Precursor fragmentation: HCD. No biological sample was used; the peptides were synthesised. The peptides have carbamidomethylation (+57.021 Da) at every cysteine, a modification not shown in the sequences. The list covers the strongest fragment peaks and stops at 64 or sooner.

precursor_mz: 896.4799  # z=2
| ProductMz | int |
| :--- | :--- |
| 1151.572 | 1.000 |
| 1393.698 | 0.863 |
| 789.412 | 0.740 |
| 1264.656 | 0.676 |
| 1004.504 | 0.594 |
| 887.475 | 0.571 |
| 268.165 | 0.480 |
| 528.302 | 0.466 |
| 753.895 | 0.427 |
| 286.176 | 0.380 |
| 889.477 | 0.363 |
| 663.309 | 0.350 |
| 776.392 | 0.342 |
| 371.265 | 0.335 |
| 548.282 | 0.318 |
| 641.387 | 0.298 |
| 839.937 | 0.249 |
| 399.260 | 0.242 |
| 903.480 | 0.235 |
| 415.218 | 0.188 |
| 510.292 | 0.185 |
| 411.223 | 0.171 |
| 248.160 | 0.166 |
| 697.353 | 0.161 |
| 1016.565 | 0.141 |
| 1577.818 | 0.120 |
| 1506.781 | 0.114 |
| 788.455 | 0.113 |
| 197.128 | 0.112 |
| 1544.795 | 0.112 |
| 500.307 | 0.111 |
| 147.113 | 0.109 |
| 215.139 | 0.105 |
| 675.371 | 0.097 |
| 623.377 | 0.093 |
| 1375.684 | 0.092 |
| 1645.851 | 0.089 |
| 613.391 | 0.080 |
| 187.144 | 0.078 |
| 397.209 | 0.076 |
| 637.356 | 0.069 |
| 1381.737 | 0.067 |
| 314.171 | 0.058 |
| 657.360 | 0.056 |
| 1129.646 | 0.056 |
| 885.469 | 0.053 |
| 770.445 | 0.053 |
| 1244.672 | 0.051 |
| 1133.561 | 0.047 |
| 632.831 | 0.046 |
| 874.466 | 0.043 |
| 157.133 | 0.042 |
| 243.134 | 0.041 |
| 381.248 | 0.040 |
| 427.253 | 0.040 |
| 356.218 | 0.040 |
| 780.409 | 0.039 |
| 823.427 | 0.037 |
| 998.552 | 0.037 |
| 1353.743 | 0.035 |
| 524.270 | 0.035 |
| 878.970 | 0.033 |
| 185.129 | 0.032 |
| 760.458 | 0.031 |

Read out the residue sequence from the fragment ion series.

The precursor has m/z 896.4799 and charge 2+, which gives a neutral mass of 1790.945 Da.

y-ion ladder, read starting at the C-terminus, from H2O plus a proton (19.018):
y1 147.113: +128.095 = K
y2 248.160: +101.047 = T
y3 411.223: +163.063 = Y
y4 548.282: +137.059 = H
y5 663.309: +115.027 = D
y6 776.392: +113.083 = L/I
y7 889.477: +113.085 = L/I
y8 1004.504: +115.027 = D
y9 1151.572: +147.068 = F
y10 1264.656: +113.084 = L/I
y11 1393.698: +129.042 = E
y12 1506.781: +113.083 = L/I
y13 1577.818: +71.037 = A
Gap between the last y ion and the whole peptide (MH+): 214.13 = a gap that may be L/I + T (this step gives no order)

b series (read from the N-terminus; start 1.007, a proton):
b2 215.139: +214.132 = a gap that may be L/I + T (this step gives no order)
b3 286.176: +71.037 = A
b4 399.260: +113.084 = L/I
b5 528.302: +129.042 = E
b6 641.387: +113.085 = L/I
b7 788.455: +147.068 = F
b8 903.480: +115.025 = D
b9 1016.565: +113.085 = L/I
b10 1129.646: +113.081 = L/I
b11 1244.672: +115.026 = D
b12 1381.737: +137.065 = H
b13 1544.795: +163.058 = Y
b14 1645.851: +101.056 = T
Step from the final b ion to the whole peptide (MH+ - H2O): 128.09 = K

Sequence with mass gaps: [214.132]ALELFDLLDHYTK. Mass does not tell L from I, so L stands for either.

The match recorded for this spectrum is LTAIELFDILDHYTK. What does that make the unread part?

Gap 214.132 -> LT (214.132)
Peptide mass: 1790.945 Da (calculated).

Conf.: near certain
Assignments: 147.113 [y_1]; 248.160 [y_2]; 411.223 [y_3]; 548.282 [y_4]; 663.309 [y_5]; 776.392 [y_6]; 889.477 [y_7]; 1004.504 [y_8]; 1151.572 [y_9]; 1264.656 [y_10]; 632.831 [y_10++]; 1393.698 [y_11]; 697.353 [y_11++]; 1506.781 [y_12]; 753.895 [y_12++]; 1577.818 [y_13]; 789.412 [y_13++]; 839.937 [y_14++]; 215.139 [b_2]; 286.176 [b_3]; 399.260 [b_4]; 528.302 [b_5]; 641.387 [b_6]; 788.455 [b_7]; 903.480 [b_8]; 1016.565 [b_9]; 1129.646 [b_10]; 1244.672 [b_11]; 1381.737 [b_12]; 1544.795 [b_13]; 1645.851 [b_14]; 823.427 [b_14++]; 1133.561 [y_9-H2O]; 1375.684 [y_11-H2O]; 780.409 [y_13-H2O++]; 197.128 [b_2-H2O]; 268.165 [b_3-H2O]; 381.248 [b_4-H2O]; 510.292 [b_5-H2O]; 623.377 [b_6-H2O]; 770.445 [b_7-H2O]; 885.469 [b_8-H2O]; 998.552 [b_9-H2O]; 187.144 [a_2]; 371.265 [a_4]; 500.307 [a_5]; 613.391 [a_6]; 760.458 [a_7]; 1353.743 [a_12]; 887.475 [precursor-H2O++]; 157.133 [internal AI-CO]; 185.129 [internal AI]; 243.134 [internal IE]; 314.171 [internal AIE]; 356.218 [internal IEL]; 415.218 [internal TAIE]; 427.253 [internal AIEL]